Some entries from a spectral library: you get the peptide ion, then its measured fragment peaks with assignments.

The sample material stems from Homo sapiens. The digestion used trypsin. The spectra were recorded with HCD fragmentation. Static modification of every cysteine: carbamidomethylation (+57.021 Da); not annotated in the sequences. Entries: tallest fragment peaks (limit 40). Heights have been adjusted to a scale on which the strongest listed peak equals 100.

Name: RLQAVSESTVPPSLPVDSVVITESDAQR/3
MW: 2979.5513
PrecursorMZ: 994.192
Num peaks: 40
110.072 10
129.103 7
136.076 5
169.134 6
175.119 11 y1+
282.146 7 int. PPS
312.156 7 int. PVD
317.146 6
367.235 7
374.216 10 y3+
377.219 15
381.177 6
395.230 15 int. TVPP
468.749 6
506.775 6
507.277 6
568.358 7 b5+
576.274 10 y5+
705.316 9 y6+
706.379 8
806.364 19 y7+
919.449 24 y8+
954.503 11 b9-H2O+
955.499 84 y18++
972.515 14 b9+
984.504 8
1012.547 9
1013.547 12
1018.518 35 y9+
1024.032 6
1024.540 9
1043.586 37 a10+
1071.582 100 b10+
1117.588 5 y10+
1204.621 8 y11+
1319.644 9 y12+
1437.812 6 a14+
1465.804 16 b14+
1515.769 29 y14+
1910.001 7 y18+
Match probability: 99%

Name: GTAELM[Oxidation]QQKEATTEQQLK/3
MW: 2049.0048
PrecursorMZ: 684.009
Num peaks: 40
101.071 16 imm. Q
102.055 20 imm. E
113.071 39
120.081 26
129.102 72 y1-H2O+
130.086 17 y1-NH3+
131.081 76 a2+
141.066 69 b2-H2O+
147.113 35 y1+
159.076 78 b2+
167.081 31
173.092 29 int. TA
201.087 58 int. AE
212.103 100 b3-H2O+
255.144 16
257.124 20 int. QQ
260.196 18 y2+
276.100 17 int. M[Oxidation]Q
341.145 21 b4-H2O+
359.156 21 b4+
388.254 17 y3+
516.311 29 y4+
630.278 19
645.356 30 y5+
701.317 15
707.866 21 y12-NH3++
746.402 52 y6+
789.892 55 y13++
814.432 24 y14-CH4SO++
814.944 18
837.925 18 y14-NH3++
846.432 63 y14++
847.445 96 y7+
902.446 22 y15-NH3++
910.958 42 y15++
914.473 22 y16-CH4SO++
918.488 54 y8+
919.479 15
946.474 62 y16++
1047.531 41 y9+
Match probability: 99%